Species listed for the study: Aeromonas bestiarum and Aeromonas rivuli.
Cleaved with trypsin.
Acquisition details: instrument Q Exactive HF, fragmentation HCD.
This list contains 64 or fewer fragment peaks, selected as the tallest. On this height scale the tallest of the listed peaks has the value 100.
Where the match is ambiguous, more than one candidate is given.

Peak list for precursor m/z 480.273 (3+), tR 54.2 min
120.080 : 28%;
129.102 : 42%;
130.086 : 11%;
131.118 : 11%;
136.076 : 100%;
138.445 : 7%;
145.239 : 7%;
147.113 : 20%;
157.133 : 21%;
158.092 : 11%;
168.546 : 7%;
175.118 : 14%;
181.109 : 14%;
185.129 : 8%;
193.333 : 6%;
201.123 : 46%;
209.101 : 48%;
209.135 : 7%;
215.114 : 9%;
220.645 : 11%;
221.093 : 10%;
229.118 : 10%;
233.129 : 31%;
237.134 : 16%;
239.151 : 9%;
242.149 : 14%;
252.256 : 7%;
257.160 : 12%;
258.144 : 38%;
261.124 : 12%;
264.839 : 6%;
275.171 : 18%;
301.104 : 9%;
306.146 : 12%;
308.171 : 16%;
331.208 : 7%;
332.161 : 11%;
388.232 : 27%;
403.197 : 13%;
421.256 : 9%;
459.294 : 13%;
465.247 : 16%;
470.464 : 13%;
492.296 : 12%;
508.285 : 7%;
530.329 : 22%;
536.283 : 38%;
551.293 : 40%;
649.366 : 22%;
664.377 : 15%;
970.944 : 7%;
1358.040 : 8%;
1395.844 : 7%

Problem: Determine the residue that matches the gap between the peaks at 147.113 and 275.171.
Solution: The peaks are 128.058 apart, matching glutamine (Q) with residue mass 128.059.

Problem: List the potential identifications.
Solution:
- DLVHAIPYAAIQK (prob. 0.99)

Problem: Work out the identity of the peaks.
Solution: {"129.102": "y1-H2O", "130.086": "y1-NH3", "136.076": "imm(Y)", "147.113": "y1", "157.133": "internal AI-CO", "181.109": "internal HA-CO", "185.129": "internal AI", "201.123": "a2", "209.101": "internal HA", "229.118": "b2", "233.129": "b4^2+", "237.134": "internal VH", "242.149": "internal IQ", "257.160": "y2-H2O", "258.144": "y2-NH3", "261.124": "internal PY", "275.171": "y2", "306.146": "internal YAA", "308.171": "internal VHA", "332.161": "internal PYA", "403.197": "internal PYAA", "421.256": "internal LVHA", "459.294": "y4", "465.247": "b4", "508.285": "a5", "530.329": "y5", "536.283": "b5", "649.366": "b6"}

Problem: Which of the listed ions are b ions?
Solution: b2, b4, b5 and b6.